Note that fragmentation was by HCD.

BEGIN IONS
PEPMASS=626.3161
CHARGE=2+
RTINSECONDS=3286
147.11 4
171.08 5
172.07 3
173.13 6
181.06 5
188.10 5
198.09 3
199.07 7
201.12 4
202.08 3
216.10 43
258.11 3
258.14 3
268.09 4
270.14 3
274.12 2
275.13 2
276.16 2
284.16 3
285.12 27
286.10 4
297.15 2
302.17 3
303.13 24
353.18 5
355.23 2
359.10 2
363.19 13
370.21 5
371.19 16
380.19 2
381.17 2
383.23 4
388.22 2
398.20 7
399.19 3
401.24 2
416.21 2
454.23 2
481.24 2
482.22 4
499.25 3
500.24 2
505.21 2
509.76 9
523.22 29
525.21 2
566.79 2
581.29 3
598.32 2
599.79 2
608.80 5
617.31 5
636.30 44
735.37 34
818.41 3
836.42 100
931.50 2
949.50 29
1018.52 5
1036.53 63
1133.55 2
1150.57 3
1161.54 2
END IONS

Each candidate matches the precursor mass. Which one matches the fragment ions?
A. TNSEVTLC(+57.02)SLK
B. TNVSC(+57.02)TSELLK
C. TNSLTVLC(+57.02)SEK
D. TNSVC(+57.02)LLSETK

Candidate C. The counts of b and y ions that match are 6 for A, 4 for B, 13 for C and 6 for D.

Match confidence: near certain
Assignments:
147.11,y1
276.16,y2
363.19,y3
523.22,y4
636.30,y5
735.37,y6
836.42,y7
949.50,y8
1036.53,y9
1150.57,y10
216.10,b2
303.13,b3
416.21,b4
258.14,y2-H2O
505.21,y4-H2O
818.41,y7-H2O
931.50,y8-H2O
1018.52,y9-H2O
509.76,y9-H2O(2+)
1133.55,y10-NH3
566.79,y10-H2O(2+)
198.09,b2-H2O
199.07,b2-NH3
285.12,b3-H2O
398.20,b4-H2O
399.19,b4-NH3
499.25,b5-H2O
500.24,b5-NH3
598.32,b6-H2O
188.10,a2
275.13,a3
388.22,a4
617.31,parent-H2O(2+)
173.13,int(SL-CO)
201.12,int(SL)
202.08,int(NS)
274.12,int(LC(+57.02))
284.16,int(SLT-H2O)
302.17,int(SLT)
401.24,int(SLTV)